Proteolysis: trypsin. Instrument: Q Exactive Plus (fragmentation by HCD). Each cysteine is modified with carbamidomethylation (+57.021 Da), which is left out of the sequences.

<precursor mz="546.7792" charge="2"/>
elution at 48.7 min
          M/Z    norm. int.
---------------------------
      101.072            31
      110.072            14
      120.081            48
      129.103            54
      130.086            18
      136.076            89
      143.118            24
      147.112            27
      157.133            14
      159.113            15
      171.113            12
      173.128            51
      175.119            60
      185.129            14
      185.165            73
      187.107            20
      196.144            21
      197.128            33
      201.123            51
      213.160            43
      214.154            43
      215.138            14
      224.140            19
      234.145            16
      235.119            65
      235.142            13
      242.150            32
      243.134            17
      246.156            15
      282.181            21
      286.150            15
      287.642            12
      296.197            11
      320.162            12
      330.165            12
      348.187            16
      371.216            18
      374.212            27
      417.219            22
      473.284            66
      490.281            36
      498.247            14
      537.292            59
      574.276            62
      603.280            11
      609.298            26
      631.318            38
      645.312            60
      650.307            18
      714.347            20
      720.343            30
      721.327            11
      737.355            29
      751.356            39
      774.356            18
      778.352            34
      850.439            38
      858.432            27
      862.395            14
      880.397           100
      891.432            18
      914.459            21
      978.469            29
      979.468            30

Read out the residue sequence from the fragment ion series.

The neutral mass calculated from the precursor m/z 546.7792 and charge 2+ is 1091.544 Da.

In the y series, reading runs from the C-terminus and begins at water plus a proton (19.018):
y1 175.119: +156.101 = R
y 490.281: +315.162 = a stretch that the mass alone does not identify
y 650.307: +160.026 = C(+57.02)
y 751.356: +101.049 = T
y 880.397: +129.041 = E
y 979.468: +99.071 = V
Subtract the last y ion from the whole peptide (MH+): 113.08 = L/I

Starting from a proton (1.007), the b series reads from the N-terminus:
b2 213.160: +212.153 = a gap that could be L/I + V
b 603.280: +390.120 = a stretch that the mass alone does not identify

Sequence with mass gaps: LVETC(315.162 Da)R. L stands for leucine or isoleucine, which have the same mass.

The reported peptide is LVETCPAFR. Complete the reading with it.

315.162: PAF, 315.158 by calculation
Whole peptide: calculated 1091.543 Da, measured 1091.544.

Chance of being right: 99%
Peaks accounted for: immonium F 120.08; y1 175.12; a2 185.17; b2 213.16; internal VET 330.17; y4 490.28; b5 603.28; y5 650.31; y6 751.36; y7-H2O 862.40; y7 880.40; y8 979.47